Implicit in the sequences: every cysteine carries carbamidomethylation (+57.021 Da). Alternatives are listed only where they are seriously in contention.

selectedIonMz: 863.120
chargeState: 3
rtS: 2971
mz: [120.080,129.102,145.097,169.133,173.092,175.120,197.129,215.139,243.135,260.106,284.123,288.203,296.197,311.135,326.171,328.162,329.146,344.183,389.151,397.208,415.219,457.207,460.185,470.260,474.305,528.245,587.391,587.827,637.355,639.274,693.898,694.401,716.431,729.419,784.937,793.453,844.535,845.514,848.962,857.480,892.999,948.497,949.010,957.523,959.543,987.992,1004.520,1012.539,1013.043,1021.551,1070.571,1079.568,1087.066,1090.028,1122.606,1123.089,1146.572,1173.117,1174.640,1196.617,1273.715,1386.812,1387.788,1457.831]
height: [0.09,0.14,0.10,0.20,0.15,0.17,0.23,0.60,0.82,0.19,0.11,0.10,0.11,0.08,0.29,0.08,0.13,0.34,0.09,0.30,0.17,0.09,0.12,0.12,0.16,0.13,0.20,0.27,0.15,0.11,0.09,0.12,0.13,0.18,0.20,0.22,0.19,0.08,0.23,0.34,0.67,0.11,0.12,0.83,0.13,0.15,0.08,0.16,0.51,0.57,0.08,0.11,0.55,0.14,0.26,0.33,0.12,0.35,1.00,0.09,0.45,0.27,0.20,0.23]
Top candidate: LETAMQEAQQALVSQDKELSVLR (99%)
Modified residues: none
Chemical formula: C109H187N31O39S
Matched intensity: 83%
Fragment assignments:
internal TA-CO 145.097
internal TA 173.092
y1+ 175.120
a2+ 215.139
b2+ 243.135
internal MQ 260.106
y2+ 288.203
internal QEA-H2O 311.135
b3-H2O+ 326.171
internal AQQ 328.162
internal QEA 329.146
b3+ 344.183
internal MQE 389.151
b4-H2O+ 397.208
b4+ 415.219
internal QEAQ 457.207
internal AMQE 460.185
y4+ 474.305
b5-H2O+ 528.245
y5+ 587.391
y10++ 587.827
y11++ 637.355
y12++ 693.898
y12++ M+1 694.401
y6+ 716.431
y13++ 729.419
y14-NH3++ 784.937
y14++ 793.453
y7+ 844.535
y15-NH3++ 848.962
y15++ 857.480
y16++ 892.999
y17-NH3++ 949.010
y17++ 957.523
y8+ 959.543
y18-H2O++ 1012.539
y18-NH3++ 1013.043
y18++ 1021.551
y9-NH3+ 1070.571
y19++ 1087.066
y20++ 1122.606
y21++ 1173.117
y10+ 1174.640
y11+ 1273.715
y12+ 1386.812
y13+ 1457.831

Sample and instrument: Experimental condition: run type: standard. MS2 fragmentation method: HCD. Sample: chemically synthesised peptides.